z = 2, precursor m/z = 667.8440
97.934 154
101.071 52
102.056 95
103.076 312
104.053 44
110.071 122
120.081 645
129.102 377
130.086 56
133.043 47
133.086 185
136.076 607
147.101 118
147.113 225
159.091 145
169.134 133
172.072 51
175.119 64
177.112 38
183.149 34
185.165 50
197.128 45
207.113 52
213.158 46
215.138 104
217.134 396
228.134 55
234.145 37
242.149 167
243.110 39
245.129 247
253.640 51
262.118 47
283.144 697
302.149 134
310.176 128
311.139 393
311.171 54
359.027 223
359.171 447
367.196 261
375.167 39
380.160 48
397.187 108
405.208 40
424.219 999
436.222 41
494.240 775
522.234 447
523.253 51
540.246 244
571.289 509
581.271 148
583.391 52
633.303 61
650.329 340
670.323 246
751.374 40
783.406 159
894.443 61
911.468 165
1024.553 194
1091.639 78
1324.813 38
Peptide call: FYIQLFSMASK
Probability: 99%
Lower-ranked matches: -
Modified residues: none; Chemical formula: C64H95N13O16S; Precursor error: -0.4 ppm; Share of listed intensity explained: 42%; Bonds covered: 8 of 10; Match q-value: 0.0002
Annotation:
| m/z | ion |
|---|---|
| 424.219 | b3 |
| 283.144 | a2 |
| 120.081 | Imm-F |
| 136.076 | Imm-Y |
| 311.139 | b2 |
| 129.102 | y1-H2O |
| 670.323 | y6 |
| 147.113 | y1 |
| 1024.553 | y9 |
| 911.468 | y8 |
| 783.406 | y7 |
| 894.443 | y8-NH3 |
| 130.086 | y1-NH3 |
| 101.071 | Imm-Q |
| 523.253 | y5 |
| 104.053 | Imm-M |
| 436.222 | y4 |
| 234.145 | y2 |

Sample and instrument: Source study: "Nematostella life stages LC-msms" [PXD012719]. The sample was taken from Nematostella vectensis. Cleaved with trypsin. Acquisition details: instrument Q Exactive, fragmentation HCD.